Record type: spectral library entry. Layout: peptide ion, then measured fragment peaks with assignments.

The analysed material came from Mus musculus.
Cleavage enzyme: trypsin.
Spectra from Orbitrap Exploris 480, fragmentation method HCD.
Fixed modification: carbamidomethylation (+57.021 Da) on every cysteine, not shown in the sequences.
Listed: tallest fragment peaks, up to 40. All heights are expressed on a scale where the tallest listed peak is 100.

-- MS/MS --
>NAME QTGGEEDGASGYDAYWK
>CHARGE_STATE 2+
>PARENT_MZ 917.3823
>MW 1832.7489
136.076[28.1] "imm Y"
147.112[24.9] "y1"
159.091[24.6] "imm W"
182.081[34.1]
185.091[20.7]
189.087[27.4]
217.082[78.5]
230.114[28.6] "b2"
244.093[32.3] "int. GGE"
293.114[57.9]
301.130[21.7]
327.129[21.2] "b4-NH3"
333.193[62.7] "y2"
398.158[26.4]
456.175[27.9] "b5-NH3"
496.254[26.1] "y3"
567.298[30.5] "y4"
610.235[22.1]
644.748[33.5]
653.755[31.7]
682.320[20.5] "y5"
899.408[23.7]
900.383[26.6]
902.404[29.6] "y7"
908.378[69.3] "precursor-H2O^2"
908.877[100.0] "precursor-NH3^2"
989.431[63.3] "y8"
1005.388[52.3]
1117.499[51.6] "y10"
1136.429[46.5]
1219.471[22.8]
1232.524[37.8] "y11"
1237.482[40.2]
1306.492[47.8]
1324.513[28.8]
1361.565[29.4] "y12"
1419.574[36.9]
1437.605[32.9]
1438.584[24.2]
1604.671[31.2] "y15"
ID confidence: high, 99%